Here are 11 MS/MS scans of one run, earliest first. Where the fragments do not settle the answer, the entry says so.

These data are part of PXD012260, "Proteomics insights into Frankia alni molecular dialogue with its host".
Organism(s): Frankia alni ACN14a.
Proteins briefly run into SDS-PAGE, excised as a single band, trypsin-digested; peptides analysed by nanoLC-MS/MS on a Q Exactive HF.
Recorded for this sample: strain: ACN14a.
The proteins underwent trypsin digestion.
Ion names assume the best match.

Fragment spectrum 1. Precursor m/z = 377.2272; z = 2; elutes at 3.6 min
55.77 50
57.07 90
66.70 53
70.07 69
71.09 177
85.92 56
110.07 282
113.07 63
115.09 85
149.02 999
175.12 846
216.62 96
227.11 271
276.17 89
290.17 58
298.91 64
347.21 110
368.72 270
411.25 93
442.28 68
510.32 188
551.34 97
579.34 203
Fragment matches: no ion series assigned
Suggested sequence: no confident match

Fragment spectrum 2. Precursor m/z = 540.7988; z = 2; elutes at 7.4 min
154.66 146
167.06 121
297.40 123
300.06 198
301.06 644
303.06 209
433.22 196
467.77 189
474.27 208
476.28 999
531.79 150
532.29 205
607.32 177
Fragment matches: y(4) 474.27; b(5) 607.32; y(7)-NH3^2 433.22; parent-H2O^2 531.79; parent-NH3^2 532.29
Suggested sequence: VVHRDLGRE - about even

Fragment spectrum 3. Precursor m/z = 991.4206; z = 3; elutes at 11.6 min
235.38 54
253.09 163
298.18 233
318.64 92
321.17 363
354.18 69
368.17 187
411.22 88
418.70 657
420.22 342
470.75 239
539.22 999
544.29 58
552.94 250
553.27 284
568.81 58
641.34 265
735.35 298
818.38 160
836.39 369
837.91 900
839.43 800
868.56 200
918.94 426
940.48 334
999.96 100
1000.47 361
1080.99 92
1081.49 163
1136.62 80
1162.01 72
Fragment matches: no ion series assigned
Suggested sequence: no peptide assigned

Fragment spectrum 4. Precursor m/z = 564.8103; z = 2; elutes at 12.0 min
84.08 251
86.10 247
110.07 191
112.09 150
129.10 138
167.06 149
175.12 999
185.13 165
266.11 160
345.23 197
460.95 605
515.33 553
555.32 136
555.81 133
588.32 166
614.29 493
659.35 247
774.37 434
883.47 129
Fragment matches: y(1) 175.12; y(3) 345.23; y(5) 515.33; b(6) 614.29; b(9) 883.47; parent-H2O^2 555.81; imm. R-NH3 112.09
Suggested sequence: VARDGDAVVAR - more likely than not

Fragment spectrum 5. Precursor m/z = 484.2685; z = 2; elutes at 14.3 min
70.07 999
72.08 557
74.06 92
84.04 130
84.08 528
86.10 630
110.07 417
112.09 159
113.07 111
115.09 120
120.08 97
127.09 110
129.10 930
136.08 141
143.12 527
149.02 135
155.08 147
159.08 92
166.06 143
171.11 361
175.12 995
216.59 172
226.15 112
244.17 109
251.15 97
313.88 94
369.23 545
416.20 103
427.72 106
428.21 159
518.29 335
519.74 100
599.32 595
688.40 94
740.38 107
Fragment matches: no ion series assigned
Suggested sequence: unidentified

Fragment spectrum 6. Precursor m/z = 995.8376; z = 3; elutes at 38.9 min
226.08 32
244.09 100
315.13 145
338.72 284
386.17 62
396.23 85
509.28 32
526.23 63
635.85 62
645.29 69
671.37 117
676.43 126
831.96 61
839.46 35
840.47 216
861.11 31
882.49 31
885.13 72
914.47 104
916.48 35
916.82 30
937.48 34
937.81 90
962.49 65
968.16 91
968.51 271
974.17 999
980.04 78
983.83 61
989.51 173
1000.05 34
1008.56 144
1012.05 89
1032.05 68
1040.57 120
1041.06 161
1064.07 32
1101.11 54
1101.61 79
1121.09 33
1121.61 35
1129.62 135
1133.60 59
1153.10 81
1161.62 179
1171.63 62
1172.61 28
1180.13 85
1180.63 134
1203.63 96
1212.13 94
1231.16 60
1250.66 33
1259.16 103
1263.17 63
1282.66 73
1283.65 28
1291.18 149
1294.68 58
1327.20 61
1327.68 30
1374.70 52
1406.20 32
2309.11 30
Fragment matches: no ion series assigned
Suggested sequence: none found

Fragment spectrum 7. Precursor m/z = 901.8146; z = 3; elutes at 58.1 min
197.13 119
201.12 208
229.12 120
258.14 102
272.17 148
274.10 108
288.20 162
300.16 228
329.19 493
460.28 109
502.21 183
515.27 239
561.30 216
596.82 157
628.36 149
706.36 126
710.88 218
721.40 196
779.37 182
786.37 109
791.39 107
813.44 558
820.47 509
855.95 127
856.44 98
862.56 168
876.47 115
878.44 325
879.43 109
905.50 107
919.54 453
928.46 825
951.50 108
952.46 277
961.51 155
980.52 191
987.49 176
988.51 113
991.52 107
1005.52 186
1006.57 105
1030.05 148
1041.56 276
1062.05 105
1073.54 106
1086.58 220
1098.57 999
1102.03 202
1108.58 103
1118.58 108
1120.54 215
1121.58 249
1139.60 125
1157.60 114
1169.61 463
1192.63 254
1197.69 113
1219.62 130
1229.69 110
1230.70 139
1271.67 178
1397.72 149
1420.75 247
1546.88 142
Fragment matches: no ion series assigned
Suggested sequence: no reliable match

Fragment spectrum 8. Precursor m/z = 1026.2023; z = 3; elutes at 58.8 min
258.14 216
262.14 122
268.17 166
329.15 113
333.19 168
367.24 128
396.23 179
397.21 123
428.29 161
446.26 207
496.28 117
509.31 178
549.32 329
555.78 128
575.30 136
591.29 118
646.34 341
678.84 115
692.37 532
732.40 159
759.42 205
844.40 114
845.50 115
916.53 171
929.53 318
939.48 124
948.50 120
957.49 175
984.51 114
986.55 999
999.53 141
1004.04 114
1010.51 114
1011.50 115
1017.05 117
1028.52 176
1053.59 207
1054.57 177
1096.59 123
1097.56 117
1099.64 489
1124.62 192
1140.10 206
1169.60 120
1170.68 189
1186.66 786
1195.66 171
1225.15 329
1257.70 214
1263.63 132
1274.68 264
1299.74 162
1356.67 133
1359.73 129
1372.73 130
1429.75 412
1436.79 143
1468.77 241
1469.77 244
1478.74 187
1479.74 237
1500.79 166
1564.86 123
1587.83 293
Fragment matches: no ion series assigned
Suggested sequence: no peptide assigned
A peptide near this m/z would explain some peaks: EVETKEQIASTASISAGDSAIGGLIAEALDK/3 at m/z 1025.53, with y(2) 262.14; y(4) 446.26; y(5) 575.30; y(6) 646.34; y(7) 759.42; b(7) 844.40; y(9) 929.53; b(8) 957.49; y(10) 986.55; b(9) 1028.52; y(11) 1099.64; y(12) 1170.68; y(13) 1257.70; y(14) 1372.73; y(15) 1429.75; y(16) 1500.79; y(17) 1587.83

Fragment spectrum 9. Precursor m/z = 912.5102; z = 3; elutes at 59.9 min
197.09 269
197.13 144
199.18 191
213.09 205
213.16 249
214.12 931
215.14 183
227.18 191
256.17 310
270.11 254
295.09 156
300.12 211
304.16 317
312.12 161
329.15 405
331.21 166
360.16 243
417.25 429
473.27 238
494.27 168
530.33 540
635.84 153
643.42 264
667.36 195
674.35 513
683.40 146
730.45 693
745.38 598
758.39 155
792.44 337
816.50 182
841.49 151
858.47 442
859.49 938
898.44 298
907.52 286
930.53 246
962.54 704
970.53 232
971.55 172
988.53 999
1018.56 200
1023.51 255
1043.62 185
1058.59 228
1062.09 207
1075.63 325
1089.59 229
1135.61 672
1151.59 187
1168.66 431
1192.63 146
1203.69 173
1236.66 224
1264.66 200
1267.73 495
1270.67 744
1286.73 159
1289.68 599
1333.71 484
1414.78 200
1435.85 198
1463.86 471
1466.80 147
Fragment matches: y(8) 907.52; y(10) 1151.59; y(11) 1264.66; b(9) 841.49; y(7)-H2O 792.44; y(9)-H2O 1018.56
Suggested sequence: LATQIGSGLVGVLYVLDEPSIGLHQR - about even
Apparently also in the isolation window: LLESLLERVDVPVPDSLLAGEIEAR/3 at m/z 911.84, with b(2) 227.18; y(6) 674.35; y(7) 745.38; y(8) 858.47; y(9) 971.55; y(10) 1058.59; b(10) 1168.66; b(11) 1267.73; y(12) 1270.67

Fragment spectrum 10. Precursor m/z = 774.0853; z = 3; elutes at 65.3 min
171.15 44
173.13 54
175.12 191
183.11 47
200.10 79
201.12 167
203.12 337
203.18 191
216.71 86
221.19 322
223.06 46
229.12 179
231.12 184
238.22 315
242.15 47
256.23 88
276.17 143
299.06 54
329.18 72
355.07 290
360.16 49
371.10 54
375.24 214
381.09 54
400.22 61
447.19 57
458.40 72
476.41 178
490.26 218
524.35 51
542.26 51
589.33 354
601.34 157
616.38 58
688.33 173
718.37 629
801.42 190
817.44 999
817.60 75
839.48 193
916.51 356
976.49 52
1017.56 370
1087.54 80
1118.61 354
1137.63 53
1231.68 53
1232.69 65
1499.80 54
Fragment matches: no ion series assigned
Suggested sequence: unidentified
A peptide near this m/z would explain some peaks: MVESLQISAQLTTVVEVDVTR/3 at m/z 773.41, with y(1) 175.12; b(2) 231.12; y(2) 276.17; y(3) 375.24; b(4) 447.19; y(4) 490.26; y(5) 589.33; b(6) 688.33; y(6) 718.37; b(7) 801.42; y(7) 817.44; y(8) 916.51; y(9) 1017.56; b(10) 1087.54; y(10) 1118.61; y(11) 1231.68

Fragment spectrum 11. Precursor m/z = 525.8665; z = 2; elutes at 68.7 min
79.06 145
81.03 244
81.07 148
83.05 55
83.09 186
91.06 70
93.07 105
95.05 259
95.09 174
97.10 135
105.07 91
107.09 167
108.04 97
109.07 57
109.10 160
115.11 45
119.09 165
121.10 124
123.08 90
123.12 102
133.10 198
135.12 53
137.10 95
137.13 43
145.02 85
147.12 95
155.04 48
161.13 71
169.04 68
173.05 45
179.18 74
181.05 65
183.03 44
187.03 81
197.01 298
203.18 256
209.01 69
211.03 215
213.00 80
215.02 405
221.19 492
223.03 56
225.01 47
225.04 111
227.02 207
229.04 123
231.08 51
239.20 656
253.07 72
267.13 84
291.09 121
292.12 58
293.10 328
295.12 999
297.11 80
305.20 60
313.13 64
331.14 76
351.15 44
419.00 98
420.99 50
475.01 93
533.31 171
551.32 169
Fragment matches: no ion series assigned
Suggested sequence: no peptide assigned